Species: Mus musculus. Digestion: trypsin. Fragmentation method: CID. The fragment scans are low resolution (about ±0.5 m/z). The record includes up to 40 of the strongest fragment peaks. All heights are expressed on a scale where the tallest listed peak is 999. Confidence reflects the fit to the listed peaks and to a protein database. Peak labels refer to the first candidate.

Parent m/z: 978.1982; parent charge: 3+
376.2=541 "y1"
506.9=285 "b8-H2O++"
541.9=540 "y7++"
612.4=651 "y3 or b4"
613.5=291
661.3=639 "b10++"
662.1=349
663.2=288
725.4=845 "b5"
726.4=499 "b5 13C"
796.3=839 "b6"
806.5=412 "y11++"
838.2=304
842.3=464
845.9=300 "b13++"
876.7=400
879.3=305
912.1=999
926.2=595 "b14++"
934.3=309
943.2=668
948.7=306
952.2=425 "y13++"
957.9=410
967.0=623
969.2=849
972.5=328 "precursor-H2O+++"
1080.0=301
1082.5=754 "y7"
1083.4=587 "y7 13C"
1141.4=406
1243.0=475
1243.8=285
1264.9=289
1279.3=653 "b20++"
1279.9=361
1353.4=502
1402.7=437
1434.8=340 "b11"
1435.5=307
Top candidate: [TMT6plex]-GLVLIAFSQYLQQC[Carbamidomethyl]PFD[Dehydrated]EHVK[TMT6plex] 60%; [TMT6plex]-GLVLIAFSQYLQQC[Carbamidomethyl]PFDE[Dehydrated]HVK[TMT6plex] 25%; other 15%
Localization is not certain.
From protein: Albumin (ALB, P02769) | Location: 45-65